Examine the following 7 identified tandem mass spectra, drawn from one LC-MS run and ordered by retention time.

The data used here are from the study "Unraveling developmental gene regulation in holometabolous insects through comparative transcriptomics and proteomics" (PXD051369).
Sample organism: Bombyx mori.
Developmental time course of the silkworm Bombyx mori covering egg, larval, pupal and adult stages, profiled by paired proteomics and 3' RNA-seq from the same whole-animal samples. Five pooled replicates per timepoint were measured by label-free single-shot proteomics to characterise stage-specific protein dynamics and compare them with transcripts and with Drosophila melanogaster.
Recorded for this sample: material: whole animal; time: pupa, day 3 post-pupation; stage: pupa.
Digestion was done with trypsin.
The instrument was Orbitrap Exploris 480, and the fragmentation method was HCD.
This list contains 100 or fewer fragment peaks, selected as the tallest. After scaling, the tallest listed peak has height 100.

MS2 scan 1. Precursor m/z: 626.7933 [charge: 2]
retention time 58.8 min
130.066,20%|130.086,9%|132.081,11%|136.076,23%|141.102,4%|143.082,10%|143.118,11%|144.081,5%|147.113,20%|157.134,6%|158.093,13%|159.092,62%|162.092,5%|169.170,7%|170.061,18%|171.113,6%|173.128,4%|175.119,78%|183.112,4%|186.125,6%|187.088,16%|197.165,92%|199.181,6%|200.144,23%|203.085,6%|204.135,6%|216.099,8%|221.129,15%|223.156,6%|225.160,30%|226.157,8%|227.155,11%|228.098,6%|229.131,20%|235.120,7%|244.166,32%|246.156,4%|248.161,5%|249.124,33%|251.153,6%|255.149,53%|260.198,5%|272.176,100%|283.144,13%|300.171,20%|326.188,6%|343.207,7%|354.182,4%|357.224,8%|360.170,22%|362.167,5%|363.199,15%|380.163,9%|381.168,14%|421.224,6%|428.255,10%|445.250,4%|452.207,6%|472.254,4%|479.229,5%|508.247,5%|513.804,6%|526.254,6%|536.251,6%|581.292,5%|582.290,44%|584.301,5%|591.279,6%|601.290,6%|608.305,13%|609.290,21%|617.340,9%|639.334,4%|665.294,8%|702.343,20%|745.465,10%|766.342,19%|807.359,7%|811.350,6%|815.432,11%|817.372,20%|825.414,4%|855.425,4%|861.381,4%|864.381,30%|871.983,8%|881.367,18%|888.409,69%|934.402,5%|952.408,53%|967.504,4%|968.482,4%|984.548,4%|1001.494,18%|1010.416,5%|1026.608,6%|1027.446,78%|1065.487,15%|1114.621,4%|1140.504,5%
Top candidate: WLADTEDM(ox)VR via the M+1 peak (0.99)
Matched peaks: 158.09 y1-NH3 | 159.09 imm. W | 175.12 y1 | 272.18 a2 | 300.17 b2 | 357.22 y3-CH4SO | 421.22 y3 | 472.25 y4-CH4SO | 536.25 y4 | 665.29 y5 | 702.34 y6-CH4SO | 766.34 y6 | 817.37 y7-CH4SO | 881.37 y7 | 888.41 y8-CH4SO | 934.40 y8-H2O | 952.41 y8 | 1001.49 y9-CH4SO | 1065.49 y9

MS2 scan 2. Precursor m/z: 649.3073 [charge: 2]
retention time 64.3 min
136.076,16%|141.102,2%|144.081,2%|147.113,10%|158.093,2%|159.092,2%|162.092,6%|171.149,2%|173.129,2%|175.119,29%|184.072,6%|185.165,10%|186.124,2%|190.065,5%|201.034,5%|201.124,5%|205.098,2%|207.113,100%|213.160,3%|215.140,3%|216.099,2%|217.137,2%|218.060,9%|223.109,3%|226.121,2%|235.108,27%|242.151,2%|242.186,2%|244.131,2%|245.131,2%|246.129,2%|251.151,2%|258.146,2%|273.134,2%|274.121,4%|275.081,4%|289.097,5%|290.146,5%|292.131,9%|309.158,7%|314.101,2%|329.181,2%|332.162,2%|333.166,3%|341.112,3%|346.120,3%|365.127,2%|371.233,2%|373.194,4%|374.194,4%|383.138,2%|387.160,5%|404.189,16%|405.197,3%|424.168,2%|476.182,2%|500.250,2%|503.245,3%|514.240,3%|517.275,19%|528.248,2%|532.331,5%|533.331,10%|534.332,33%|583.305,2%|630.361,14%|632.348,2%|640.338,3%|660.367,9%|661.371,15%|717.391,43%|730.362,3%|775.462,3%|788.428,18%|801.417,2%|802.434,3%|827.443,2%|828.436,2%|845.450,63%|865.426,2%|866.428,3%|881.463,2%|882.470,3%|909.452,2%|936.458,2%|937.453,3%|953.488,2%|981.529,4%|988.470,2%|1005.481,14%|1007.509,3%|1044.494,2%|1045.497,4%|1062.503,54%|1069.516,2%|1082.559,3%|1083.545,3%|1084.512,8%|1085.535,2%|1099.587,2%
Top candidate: SFGC(cam)GASLINDR via the M+1 peak (0.99)
Matched peaks: 158.09 y1-NH3 | 173.13 int(SL-CO) | 175.12 y1 | 190.07 int(GC(cam)-CO) | 201.12 int(SL) | 205.10 int(FG) | 207.11 a2 | 216.10 int(GAS) | 218.06 int(GC(cam)) | 235.11 b2 | 274.12 b3-H2O | 275.08 int(GC(cam)G) | 289.10 int(C(cam)GA) | 290.15 y2 | 292.13 b3 | 329.18 int(GASL) | 346.12 int(GC(cam)GA) | 365.13 int(FGC(cam)) | 387.16 y3-NH3 | 404.19 y3 | 500.25 y4-NH3 | 503.25 y9²⁺ | 517.28 y4 | 630.36 y5 | 717.39 y6 | 788.43 y7 | 827.44 y8-H2O | 845.45 y8 | 1005.48 y9 | 1044.49 y10-H2O | 1045.50 y10-H2O isotope | 1062.50 y10

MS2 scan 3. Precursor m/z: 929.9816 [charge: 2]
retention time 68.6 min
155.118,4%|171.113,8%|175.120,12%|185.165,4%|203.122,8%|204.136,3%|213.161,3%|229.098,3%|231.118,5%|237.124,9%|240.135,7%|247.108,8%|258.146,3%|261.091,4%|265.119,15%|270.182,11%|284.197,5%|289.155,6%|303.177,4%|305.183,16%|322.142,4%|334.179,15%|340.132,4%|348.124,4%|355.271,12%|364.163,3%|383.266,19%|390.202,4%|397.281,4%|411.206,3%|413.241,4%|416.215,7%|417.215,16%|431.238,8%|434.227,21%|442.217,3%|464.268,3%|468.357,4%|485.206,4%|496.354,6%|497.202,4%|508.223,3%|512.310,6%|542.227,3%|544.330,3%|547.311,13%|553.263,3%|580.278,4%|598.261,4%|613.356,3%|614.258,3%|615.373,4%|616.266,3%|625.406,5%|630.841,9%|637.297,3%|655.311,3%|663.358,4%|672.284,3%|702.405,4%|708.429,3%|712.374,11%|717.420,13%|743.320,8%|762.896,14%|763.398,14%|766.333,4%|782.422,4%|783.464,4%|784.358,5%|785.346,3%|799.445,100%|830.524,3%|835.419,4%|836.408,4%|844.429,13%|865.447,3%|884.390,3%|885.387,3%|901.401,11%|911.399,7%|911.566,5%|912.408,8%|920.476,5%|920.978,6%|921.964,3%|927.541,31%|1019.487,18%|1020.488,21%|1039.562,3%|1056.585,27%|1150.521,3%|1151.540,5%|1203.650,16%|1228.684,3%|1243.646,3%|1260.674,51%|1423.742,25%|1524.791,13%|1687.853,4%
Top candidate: GIYTYGFEKPSAIQQR via the M+1 peak (0.99)
Matched peaks: 171.11 b2 | 175.12 y1 | 237.12 int(YT-CO) | 240.14 int(EK-H2O) | 247.11 int(YT-H2O) | 258.15 int(EK) | 265.12 int(YT) | 303.18 y2 | 322.14 int(TYG) | 334.18 b3 | 417.22 b4-H2O | 431.24 y3 | 485.21 int(YTYG) | 497.20 int(YGFE) | 580.28 b5-H2O | 630.84 y11²⁺ | 637.30 b6-H2O | 655.31 b6 | 712.37 y12²⁺ | 762.90 y13²⁺ | 763.40 y13²⁺ isotope | 782.42 y7-NH3 | 799.45 y7 | 835.42 y14-H2O²⁺ | 844.43 y14²⁺ | 920.48 prec-H2O²⁺ | 920.98 prec-NH3²⁺ | 927.54 y8 | 1039.56 y9-NH3 | 1056.59 y9 | 1203.65 y10 | 1243.65 y11-NH3 | 1260.67 y11 | 1423.74 y12 | 1524.79 y13 | 1687.85 y14

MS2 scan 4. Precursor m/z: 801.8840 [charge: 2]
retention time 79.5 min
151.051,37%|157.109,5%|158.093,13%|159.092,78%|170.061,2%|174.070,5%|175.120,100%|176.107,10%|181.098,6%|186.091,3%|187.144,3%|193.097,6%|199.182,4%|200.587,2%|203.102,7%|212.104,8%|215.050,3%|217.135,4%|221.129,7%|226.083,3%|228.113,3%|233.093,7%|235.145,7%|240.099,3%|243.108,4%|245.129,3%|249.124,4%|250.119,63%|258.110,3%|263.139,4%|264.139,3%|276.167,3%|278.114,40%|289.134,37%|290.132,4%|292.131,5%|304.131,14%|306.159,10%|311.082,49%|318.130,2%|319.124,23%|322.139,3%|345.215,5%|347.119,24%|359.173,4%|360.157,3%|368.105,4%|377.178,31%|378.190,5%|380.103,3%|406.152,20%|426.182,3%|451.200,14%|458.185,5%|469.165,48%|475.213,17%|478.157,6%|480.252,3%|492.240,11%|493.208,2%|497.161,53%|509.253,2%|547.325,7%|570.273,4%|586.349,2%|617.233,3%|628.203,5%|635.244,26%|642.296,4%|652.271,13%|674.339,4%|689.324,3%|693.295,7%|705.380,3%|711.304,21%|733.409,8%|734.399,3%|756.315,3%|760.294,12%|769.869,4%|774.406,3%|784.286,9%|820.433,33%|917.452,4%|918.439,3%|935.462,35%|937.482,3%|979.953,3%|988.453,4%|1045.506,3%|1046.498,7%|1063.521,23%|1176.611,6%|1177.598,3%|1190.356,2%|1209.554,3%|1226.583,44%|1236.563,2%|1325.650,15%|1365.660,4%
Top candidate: NYVYQN(deam)SWGITTR (0.99)
Matched peaks: 157.11 y1-H2O | 158.09 y1-NH3 | 159.09 imm. W | 175.12 y1 | 203.10 int(TT) | 235.15 int(YV-CO) | 250.12 a2 | 263.14 int(YV) | 276.17 y2 | 278.11 b2 | 292.13 int(YQ) | 359.17 b3-H2O | 360.16 b3-NH3 | 547.33 y5 | 820.43 y7 | 917.45 y8-H2O | 918.44 y8-NH3 | 935.46 y8 | 1045.51 y9-H2O | 1046.50 y9-NH3 | 1063.52 y9 | 1209.55 y10-NH3 | 1226.58 y10 | 1325.65 y11

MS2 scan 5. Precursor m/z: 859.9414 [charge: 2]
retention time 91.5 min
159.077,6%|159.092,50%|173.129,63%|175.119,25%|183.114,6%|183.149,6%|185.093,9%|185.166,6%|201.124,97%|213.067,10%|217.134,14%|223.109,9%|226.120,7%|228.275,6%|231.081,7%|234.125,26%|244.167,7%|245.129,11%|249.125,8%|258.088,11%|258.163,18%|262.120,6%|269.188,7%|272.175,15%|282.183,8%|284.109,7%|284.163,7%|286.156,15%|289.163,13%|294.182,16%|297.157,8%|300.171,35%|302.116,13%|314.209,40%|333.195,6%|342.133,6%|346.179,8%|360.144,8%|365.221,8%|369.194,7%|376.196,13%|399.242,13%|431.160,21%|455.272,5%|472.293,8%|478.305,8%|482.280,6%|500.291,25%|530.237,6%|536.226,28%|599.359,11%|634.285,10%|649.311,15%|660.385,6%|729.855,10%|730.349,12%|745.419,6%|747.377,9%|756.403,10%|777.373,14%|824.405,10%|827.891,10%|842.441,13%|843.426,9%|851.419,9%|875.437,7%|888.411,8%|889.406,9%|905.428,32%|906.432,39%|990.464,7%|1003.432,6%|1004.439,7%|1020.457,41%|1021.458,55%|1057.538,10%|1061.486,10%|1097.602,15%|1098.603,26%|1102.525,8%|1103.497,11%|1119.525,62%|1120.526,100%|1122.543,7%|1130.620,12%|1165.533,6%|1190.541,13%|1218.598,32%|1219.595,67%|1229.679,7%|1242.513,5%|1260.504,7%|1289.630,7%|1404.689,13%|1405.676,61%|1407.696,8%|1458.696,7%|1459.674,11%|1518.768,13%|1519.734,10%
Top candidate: TVIWVVDQQIC(cam)SNR via the M+1 peak (0.99)
Matched peaks: 159.09 imm. W | 173.13 a2 | 175.12 y1 | 183.11 b2-H2O | 201.12 b2 | 289.16 y2 | 314.21 b3 | 376.20 y3 | 399.24 int(VIW) | 472.29 a4 | 482.28 b4-H2O | 500.29 b4 | 536.23 y4 | 599.36 b5 | 649.31 y5 | 777.37 y6 | 888.41 y7-NH3 | 905.43 y7 | 906.43 y7 isotope | 1003.43 y8-NH3 | 1004.44 y8-NH3 isotope | 1020.46 y8 | 1021.46 y8 isotope | 1119.53 y9 | 1120.53 y9 isotope | 1218.60 y10 | 1219.60 y10 isotope | 1404.69 y11

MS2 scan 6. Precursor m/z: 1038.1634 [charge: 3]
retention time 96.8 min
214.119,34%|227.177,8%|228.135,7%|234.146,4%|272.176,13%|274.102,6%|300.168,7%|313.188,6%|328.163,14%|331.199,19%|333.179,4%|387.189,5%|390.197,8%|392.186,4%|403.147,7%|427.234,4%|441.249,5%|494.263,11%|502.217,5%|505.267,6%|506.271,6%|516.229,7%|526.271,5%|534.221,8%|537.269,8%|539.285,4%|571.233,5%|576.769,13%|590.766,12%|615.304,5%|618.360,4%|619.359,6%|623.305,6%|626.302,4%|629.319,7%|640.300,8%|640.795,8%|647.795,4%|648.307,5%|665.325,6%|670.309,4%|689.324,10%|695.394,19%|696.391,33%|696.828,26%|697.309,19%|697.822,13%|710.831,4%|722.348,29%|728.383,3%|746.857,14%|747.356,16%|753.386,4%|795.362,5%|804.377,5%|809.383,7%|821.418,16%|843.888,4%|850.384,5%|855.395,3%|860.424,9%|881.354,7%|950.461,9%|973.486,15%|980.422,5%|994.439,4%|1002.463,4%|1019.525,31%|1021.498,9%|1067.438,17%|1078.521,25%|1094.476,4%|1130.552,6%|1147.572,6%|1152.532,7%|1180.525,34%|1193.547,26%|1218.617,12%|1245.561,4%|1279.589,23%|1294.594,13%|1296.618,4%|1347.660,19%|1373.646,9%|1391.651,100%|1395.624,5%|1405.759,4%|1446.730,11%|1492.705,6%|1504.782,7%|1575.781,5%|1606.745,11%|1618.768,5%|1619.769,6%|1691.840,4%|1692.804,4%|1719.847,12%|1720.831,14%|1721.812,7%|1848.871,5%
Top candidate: WIGPHGSDC(cam)GIVNVNIPTN(deam)GAEVGGAFGGEK via the M+2 peak (0.90)
Matched peaks: 214.12 int(VN) | 228.14 int(NI) | 272.18 a2 | 274.10 int(TN(deam)G) | 300.17 b2 | 313.19 int(VNV) | 328.16 int(NVN) | 333.18 y3 | 390.20 y4 | 427.23 int(VNVN) | 441.25 int(NVNI) | 534.22 b10²⁺ | 537.27 y5 | 590.77 b11²⁺ | 640.30 b12²⁺ | 647.80 y14²⁺ | 648.31 y7-NH3 | 665.33 y7 | 722.35 y8 | 746.86 b14²⁺ | 747.36 b14²⁺ isotope | 795.36 b15-NH3²⁺ | 821.42 y9 | 850.38 b8 | 860.42 b16²⁺ | 950.46 y10 | 1021.50 y11 | 1067.44 b10 | 1078.52 y12 | 1152.53 a11 | 1180.53 b11 | 1193.55 y13 | 1279.59 b12 | 1294.59 y14 | 1373.65 y15-H2O | 1391.65 y15 | 1492.71 b14 | 1606.75 b15 | 1618.77 y17 | 1619.77 y17 isotope | 1691.84 a16 | 1719.85 b16

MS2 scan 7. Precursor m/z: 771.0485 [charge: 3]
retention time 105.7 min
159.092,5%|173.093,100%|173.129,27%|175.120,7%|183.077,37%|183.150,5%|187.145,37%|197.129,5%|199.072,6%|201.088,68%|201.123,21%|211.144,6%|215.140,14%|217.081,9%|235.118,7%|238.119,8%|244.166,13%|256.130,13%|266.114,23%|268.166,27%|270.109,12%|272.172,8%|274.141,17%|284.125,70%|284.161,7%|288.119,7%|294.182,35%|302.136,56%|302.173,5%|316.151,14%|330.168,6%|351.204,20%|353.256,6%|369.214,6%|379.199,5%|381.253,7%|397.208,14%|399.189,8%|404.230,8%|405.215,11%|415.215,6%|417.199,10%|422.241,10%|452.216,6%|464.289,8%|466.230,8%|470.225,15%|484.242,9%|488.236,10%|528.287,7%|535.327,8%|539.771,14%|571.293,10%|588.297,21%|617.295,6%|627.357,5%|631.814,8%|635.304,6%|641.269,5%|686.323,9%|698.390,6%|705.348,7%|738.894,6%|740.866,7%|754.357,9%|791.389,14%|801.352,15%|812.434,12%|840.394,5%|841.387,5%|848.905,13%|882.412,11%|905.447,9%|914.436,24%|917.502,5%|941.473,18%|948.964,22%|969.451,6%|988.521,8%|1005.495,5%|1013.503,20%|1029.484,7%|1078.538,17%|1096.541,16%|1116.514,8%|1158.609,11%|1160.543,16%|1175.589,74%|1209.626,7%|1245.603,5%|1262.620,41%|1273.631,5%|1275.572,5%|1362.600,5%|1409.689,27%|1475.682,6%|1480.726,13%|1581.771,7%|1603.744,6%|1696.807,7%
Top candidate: (ac)-SATISLDTAFSPHENYLQFK (0.90)
Matched peaks: 173.09 a2 | 173.13 int(IS-CO) | 183.08 b2-H2O | 187.15 int(TI-CO) | 197.13 int(TI-H2O) | 199.07 int(DT-H2O) | 201.09 b2 | 201.12 int(IS) | 215.14 int(TI) | 217.08 int(DT) | 235.12 int(PH) | 268.17 y4²⁺ | 270.11 int(DTA-H2O) | 274.14 a3 | 284.13 b3-H2O | 284.16 int(TIS-H2O) | 288.12 int(DTA) | 294.18 y2 | 302.14 b3 | 302.17 int(TIS) | 316.15 int(SLD) | 330.17 int(LDT) | 397.21 b4-H2O | 404.23 y3-H2O | 405.22 y3-NH3 | 417.20 int(SLDT) | 422.24 y3 | 484.24 b5-H2O | 535.33 y4 | 539.77 y8²⁺ | 588.30 y9²⁺ | 631.81 y10²⁺ | 641.27 int(PHENY) | 698.39 y5 | 705.35 y11²⁺ | 740.87 y12²⁺ | 754.36 int(PHENYL) | 791.39 y13²⁺ | 812.43 y6 | 840.39 y14-NH3²⁺ | 848.91 y14²⁺ | 905.45 y15²⁺ | 941.47 y7 | 948.96 y16²⁺ | 1078.54 y8 | 1175.59 y9 | 1245.60 y10-NH3 | 1262.62 y10 | 1409.69 y11 | 1480.73 y12 | 1581.77 y13 | 1696.81 y14